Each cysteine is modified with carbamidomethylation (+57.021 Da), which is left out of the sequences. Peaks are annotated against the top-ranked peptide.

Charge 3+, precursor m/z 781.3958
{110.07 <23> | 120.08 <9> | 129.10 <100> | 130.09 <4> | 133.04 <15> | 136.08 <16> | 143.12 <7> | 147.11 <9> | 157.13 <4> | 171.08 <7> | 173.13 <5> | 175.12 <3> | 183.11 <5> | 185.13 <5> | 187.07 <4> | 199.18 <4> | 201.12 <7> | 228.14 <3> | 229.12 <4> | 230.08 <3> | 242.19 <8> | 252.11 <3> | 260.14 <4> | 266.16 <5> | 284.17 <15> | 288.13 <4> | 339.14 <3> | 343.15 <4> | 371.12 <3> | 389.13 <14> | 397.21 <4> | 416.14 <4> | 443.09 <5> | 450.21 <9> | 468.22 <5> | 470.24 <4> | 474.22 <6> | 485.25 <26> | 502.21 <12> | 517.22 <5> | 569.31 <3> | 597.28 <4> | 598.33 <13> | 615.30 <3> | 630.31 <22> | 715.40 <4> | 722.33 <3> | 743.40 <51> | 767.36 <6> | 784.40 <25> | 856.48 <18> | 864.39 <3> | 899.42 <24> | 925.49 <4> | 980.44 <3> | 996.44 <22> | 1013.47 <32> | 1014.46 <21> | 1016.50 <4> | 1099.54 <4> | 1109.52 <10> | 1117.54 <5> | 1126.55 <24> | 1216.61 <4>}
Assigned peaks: [(147.11, "y1"), (284.17, "y2"), (485.25, "y4"), (598.33, "y5"), (784.40, "y7"), (899.42, "y8"), (450.21, "y8²⁺"), (1013.47, "y9"), (1126.55, "y10"), (242.19, "b2"), (630.31, "b6"), (743.40, "b7"), (856.48, "b8"), (1016.50, "b9"), (1117.54, "b10"), (1216.61, "b11"), (129.10, "y1-H2O"), (130.09, "y1-NH3"), (266.16, "y2-H2O"), (468.22, "y4-NH3"), (767.36, "y7-NH3"), (996.44, "y9-NH3"), (1109.52, "y10-NH3"), (397.21, "b4-NH3"), (1099.54, "b10-H2O"), (715.40, "a7"), (173.13, "internal TV-CO"), (183.11, "internal TV-H2O"), (187.07, "internal GE"), (201.12, "internal TV"), (228.14, "internal IN"), (229.12, "internal DI"), (230.08, "internal ND"), (252.11, "internal NH"), (339.14, "internal SNH"), (389.13, "internal DGTD"), (416.14, "internal NDGE"), (110.07, "Imm-H"), (133.04, "Imm-C(cam)")]
Best match: IKDGTDIICTVINDGEISNHK
Reliability: firm
Modified residues: only the fixed ones | Elemental formula: C98H164N28O36S | Monoisotopic mass: 2341.1584 Da | Explained intensity: 79% | Bonds covered: 14 of 20 | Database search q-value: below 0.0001 | From protein: Pyruvate kinase (pyk, A0AAE6M8U2) | Observed mass: 2341.166 Da | Order not fixed by the main ion series: I1-K2, D3-D6, G15-E16, S18-N19

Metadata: Sample details: material: cell pellet. Proteolytic enzyme: trypsin. Spectra were acquired on Q Exactive.